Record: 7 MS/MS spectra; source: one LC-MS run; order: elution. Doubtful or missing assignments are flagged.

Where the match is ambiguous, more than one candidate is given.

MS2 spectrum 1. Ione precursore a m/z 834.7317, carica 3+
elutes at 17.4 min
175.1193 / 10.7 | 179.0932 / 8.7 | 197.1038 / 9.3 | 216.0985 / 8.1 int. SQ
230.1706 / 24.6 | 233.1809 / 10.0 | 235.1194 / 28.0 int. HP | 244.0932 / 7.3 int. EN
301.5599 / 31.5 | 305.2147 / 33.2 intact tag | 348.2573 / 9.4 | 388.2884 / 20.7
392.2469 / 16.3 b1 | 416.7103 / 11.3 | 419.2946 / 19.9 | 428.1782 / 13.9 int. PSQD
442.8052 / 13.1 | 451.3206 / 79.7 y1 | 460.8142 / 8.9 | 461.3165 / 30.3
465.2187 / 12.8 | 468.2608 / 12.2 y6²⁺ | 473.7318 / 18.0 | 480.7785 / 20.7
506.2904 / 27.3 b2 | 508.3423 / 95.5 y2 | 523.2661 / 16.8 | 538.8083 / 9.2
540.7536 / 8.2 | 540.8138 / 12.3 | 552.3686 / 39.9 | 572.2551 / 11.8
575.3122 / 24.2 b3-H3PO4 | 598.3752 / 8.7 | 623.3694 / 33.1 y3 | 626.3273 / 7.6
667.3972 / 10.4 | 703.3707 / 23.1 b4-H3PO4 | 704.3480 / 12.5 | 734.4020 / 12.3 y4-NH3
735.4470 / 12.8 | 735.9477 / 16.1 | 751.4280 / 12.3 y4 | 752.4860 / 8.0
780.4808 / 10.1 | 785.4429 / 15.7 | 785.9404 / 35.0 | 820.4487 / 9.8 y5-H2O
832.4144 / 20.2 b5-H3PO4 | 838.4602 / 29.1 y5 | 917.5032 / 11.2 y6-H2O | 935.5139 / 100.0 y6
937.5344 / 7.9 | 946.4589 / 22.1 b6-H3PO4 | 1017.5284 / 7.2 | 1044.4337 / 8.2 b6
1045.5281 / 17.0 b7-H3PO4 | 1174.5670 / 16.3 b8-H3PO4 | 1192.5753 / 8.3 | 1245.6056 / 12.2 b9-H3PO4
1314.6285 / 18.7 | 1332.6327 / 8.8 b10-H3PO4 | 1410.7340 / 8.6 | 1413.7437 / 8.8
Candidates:
1) [+304.2071]-SNS[+79.9663]QENVEASHPSQDGK[+304.2071], 0.98
Error: +2.1 ppm

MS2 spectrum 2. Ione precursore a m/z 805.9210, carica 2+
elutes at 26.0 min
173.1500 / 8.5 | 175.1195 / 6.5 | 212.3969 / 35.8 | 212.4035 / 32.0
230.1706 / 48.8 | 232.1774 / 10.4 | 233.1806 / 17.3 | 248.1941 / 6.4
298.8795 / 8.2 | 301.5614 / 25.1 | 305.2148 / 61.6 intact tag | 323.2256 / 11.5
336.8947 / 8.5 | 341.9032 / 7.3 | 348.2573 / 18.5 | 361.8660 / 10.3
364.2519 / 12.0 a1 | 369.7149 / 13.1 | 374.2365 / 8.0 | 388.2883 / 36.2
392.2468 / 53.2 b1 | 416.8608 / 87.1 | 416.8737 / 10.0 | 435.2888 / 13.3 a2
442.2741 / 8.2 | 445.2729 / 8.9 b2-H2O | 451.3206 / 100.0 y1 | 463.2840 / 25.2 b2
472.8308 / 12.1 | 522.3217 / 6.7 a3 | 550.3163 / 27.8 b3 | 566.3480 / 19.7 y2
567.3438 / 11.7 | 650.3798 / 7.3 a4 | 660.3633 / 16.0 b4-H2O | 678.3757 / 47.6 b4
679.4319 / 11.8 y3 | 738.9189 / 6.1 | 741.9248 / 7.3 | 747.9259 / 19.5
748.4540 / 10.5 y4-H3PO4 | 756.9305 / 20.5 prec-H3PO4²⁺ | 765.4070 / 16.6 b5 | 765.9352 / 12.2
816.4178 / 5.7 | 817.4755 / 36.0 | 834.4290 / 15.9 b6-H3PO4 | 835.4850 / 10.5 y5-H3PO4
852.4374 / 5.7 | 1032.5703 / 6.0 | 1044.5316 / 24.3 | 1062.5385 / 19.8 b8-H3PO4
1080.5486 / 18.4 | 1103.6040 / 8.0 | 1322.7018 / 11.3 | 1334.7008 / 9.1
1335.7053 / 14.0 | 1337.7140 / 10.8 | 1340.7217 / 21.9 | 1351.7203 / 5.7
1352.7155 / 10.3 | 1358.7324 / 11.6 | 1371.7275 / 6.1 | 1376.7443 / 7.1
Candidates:
1) [+304.2071]-SASQSS[+79.9663]LDK[+304.2071], 0.99
Error: +4.0 ppm

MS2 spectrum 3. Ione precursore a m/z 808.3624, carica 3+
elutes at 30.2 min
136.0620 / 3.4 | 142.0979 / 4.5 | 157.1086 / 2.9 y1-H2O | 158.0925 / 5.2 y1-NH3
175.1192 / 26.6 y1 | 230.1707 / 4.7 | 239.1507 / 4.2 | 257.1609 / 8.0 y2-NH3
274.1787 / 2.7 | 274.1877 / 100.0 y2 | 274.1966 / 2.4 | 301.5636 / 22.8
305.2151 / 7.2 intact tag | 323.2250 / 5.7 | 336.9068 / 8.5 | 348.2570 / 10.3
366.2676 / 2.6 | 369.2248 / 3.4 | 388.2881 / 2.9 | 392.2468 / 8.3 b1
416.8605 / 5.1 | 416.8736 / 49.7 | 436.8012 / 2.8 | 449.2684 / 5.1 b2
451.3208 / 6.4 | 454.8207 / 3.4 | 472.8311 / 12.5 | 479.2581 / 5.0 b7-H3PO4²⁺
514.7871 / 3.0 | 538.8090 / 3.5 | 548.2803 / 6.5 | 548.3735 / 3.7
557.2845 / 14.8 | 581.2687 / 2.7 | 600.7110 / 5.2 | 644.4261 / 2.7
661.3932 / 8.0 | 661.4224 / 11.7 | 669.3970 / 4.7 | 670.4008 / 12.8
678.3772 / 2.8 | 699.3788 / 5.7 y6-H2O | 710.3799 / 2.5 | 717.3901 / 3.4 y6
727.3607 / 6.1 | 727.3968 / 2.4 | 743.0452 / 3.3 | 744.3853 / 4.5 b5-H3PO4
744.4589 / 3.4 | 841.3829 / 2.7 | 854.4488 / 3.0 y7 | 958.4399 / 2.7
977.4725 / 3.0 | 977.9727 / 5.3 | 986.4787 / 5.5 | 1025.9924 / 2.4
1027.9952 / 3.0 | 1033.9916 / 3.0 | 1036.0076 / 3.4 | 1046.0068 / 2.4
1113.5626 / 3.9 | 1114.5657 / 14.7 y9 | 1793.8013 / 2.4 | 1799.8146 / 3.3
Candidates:
1) [+304.2071]-SGPES[+79.9663]GRSS[+79.9663]PYHSQLDVR, 0.75
2) [+304.2071]-SGPES[+79.9663]GRS[+79.9663]SPYHSQLDVR, 0.15
3) [+304.2071]-SGPESGRS[+79.9663]S[+79.9663]PYHSQLDVR, 0.05

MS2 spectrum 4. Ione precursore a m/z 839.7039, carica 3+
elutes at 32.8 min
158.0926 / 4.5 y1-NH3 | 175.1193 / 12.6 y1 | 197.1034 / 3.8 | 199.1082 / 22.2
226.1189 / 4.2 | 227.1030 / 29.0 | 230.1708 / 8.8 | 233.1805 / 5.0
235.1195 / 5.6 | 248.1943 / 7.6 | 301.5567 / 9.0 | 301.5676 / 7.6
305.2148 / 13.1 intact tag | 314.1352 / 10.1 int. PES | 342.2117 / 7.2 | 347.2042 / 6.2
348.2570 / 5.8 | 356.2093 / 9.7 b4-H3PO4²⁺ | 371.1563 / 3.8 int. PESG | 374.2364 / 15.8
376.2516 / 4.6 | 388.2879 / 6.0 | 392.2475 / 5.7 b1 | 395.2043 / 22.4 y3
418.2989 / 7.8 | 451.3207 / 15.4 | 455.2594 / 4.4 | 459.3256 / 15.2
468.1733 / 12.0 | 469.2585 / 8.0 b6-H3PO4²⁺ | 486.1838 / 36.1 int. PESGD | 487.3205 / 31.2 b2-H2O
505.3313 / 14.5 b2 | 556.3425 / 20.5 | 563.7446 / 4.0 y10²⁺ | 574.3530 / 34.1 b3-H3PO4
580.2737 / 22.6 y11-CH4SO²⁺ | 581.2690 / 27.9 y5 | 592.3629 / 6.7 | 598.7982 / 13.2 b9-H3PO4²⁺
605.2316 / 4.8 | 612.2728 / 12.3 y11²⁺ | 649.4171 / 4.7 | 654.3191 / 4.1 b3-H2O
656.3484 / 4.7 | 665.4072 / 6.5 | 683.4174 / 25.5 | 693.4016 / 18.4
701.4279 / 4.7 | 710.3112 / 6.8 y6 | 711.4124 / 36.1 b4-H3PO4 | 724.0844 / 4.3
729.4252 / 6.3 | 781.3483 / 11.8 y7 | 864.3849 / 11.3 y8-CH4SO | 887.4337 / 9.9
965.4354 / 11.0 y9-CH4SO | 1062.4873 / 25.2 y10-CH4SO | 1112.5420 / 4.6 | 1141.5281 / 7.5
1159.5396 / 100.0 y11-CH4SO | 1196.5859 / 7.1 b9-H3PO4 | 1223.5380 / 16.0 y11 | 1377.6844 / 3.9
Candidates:
1) [+304.2071]-SIS[+79.9663]HPESGDPPTM[+15.9949]AEGEGYR, 0.80
2) [+304.2071]-SISHPES[+79.9663]GDPPTM[+15.9949]AEGEGYR, 0.15

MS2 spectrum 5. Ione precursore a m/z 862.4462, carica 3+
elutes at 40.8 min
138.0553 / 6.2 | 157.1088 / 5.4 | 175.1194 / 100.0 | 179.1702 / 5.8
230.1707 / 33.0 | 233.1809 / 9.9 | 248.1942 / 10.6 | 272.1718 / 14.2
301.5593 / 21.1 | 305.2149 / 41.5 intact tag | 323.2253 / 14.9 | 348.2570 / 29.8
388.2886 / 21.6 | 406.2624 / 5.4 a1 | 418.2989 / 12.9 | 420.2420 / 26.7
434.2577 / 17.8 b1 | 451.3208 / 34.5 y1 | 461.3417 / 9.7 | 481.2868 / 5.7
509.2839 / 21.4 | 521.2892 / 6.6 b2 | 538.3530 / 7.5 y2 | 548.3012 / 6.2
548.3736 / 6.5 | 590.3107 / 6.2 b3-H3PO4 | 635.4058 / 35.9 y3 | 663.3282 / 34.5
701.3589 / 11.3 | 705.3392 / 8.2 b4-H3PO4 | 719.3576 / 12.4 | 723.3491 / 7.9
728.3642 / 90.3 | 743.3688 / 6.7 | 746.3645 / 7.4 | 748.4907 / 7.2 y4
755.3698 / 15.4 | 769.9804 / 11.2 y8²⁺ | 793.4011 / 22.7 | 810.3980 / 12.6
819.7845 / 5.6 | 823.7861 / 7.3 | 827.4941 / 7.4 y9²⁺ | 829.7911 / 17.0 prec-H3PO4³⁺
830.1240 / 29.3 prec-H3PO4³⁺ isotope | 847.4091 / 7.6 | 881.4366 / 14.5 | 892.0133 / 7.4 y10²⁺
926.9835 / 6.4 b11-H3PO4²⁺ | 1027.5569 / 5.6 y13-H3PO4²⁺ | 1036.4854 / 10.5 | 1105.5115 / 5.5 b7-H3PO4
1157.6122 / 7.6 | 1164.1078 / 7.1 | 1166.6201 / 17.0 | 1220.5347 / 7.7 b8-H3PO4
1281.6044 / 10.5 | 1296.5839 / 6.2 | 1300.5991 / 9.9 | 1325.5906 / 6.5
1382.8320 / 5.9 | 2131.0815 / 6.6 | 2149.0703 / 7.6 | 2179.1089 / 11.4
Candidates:
1) [+304.2071]-ESS[+79.9663]DEDRDSK[+304.2071]LPSK[+304.2071], 0.95
Error: -1.4 ppm

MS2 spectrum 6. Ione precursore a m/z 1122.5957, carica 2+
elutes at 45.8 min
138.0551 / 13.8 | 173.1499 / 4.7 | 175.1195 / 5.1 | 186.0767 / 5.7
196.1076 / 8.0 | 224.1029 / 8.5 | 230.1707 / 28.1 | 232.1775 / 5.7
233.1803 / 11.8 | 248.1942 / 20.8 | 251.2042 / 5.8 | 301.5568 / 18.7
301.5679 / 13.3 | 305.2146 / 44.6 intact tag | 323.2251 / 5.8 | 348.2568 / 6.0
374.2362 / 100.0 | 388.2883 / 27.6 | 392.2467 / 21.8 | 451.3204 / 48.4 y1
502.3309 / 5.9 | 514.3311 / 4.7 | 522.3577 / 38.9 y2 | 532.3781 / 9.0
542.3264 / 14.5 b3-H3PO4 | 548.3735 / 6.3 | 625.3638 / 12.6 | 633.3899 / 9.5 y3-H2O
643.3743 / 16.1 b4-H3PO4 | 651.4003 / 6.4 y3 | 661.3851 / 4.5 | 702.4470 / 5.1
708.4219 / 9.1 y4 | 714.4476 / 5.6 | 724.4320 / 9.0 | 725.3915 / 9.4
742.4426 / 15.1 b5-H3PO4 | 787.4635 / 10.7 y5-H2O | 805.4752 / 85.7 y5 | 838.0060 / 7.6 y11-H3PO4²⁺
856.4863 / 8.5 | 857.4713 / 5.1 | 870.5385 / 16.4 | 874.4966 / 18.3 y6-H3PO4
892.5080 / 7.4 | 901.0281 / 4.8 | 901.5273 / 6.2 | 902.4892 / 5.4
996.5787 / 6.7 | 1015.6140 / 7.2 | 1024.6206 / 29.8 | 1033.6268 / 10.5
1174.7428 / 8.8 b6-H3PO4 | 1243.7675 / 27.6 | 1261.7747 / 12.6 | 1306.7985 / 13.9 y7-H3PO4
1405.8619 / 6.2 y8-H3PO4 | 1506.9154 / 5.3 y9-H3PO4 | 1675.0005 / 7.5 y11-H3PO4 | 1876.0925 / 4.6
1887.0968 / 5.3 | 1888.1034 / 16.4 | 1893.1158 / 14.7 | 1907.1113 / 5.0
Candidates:
1) [+304.2071]-S[+79.9663]PATVK[+304.2071]S[+79.9663]PGEAK[+304.2071], 0.99
Error: -0.8 ppm

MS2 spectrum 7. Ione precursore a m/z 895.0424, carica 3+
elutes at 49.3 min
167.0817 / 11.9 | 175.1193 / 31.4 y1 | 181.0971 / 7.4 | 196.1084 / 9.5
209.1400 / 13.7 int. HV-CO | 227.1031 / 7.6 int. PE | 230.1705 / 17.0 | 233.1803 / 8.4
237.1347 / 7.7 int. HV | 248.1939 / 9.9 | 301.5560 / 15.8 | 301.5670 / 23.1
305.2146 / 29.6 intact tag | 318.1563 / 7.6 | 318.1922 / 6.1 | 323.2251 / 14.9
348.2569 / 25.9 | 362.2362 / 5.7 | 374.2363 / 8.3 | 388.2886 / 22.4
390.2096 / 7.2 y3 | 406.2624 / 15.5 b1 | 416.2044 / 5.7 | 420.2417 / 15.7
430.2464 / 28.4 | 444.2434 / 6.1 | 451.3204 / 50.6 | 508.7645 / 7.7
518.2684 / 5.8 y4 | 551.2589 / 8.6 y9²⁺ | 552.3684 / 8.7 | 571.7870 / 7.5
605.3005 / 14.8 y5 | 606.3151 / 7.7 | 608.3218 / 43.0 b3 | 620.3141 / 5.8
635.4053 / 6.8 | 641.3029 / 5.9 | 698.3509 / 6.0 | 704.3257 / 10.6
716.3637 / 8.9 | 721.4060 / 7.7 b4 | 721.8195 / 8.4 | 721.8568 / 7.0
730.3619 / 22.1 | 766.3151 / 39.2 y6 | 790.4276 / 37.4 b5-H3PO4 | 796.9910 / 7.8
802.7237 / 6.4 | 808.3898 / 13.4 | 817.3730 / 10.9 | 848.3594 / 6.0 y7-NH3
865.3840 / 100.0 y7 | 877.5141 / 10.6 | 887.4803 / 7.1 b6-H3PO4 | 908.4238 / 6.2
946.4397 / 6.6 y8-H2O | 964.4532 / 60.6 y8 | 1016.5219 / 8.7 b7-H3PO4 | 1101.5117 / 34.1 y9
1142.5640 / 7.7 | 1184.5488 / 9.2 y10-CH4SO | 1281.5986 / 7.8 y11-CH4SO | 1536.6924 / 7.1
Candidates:
1) [+304.2071]-TSDLS[+79.9663]PEGS[+79.9663]PM[+15.9949]HVVC[+58.0055]SQQSR, 0.90

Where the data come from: Origin (species): Mus musculus. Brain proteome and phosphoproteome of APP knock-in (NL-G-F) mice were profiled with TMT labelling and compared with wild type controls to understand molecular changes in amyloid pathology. Brains lysed, digested, labeled with 16 TMT tags and pooled; basic pH RP fractionation, 95% phosphopeptide enrichment and 5% whole proteome; nano-LC 2.5 h (proteome) or 4 h (phospho) gradient on Q Exactive HF. The sample: material: brain. The sample was digested using trypsin. Spectra were recorded on Q Exactive HF using HCD fragmentation.